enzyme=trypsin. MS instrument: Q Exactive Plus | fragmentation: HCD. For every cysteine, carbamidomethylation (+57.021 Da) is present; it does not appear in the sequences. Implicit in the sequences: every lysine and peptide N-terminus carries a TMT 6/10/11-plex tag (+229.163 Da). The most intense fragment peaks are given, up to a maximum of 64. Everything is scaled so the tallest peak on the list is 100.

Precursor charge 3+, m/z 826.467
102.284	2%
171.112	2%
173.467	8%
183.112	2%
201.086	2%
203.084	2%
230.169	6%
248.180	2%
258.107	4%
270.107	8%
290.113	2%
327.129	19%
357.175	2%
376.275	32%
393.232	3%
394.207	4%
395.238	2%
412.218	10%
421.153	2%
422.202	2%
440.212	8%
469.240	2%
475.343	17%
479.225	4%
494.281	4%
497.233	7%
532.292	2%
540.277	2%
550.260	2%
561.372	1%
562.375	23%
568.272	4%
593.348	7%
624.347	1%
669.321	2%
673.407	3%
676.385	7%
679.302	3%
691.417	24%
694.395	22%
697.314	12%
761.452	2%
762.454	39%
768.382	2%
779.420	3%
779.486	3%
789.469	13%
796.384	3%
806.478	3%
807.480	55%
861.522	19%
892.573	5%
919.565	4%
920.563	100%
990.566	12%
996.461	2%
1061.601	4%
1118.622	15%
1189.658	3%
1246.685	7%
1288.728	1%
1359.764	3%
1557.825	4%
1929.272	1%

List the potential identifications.
* YTVTLIPGDGIGAEVAESVK	99%

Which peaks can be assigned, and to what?
920.563 b6; 807.480 b5; 762.454 y5; 376.275 y1; 691.417 y4; 562.375 y3; 694.395 b4; 327.129 PGDG internal; 861.522 y6; 475.343 y2; 1118.622 y9; 789.469 b5-H2O; 990.566 y7; 270.107 PGD internal; 440.212 PGDGI internal; 676.385 b4-H2O; 497.233 PGDGIG internal; 1246.685 b10; 593.348 b3; 230.169 cleaved tag; 892.573 a6; 494.281 b2; 1557.825 y14; 258.107 GAE internal; 1061.601 y8; 673.407 y4-H2O; 779.420 y14++; 779.486 a5; 393.232 b1; 1189.658 b9; 1359.764 b11; 201.086 AE internal; 171.112 GI internal; 357.175 GAEV internal; 1288.728 y11

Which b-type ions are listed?
b1, b2, b3, b4, b5, b6, b9, b10 and b11.

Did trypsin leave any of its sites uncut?
Zero.

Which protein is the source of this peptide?
Isocitrate dehydrogenase [NAD] subunit 1, mitochondrial (CTHT_0055800, G0SC38, Chaetomium thermophilum), residues 55 to 74.

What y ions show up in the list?
y1, y2, y3, y4, y5, y6, y7, y8, y9, y11 and y14.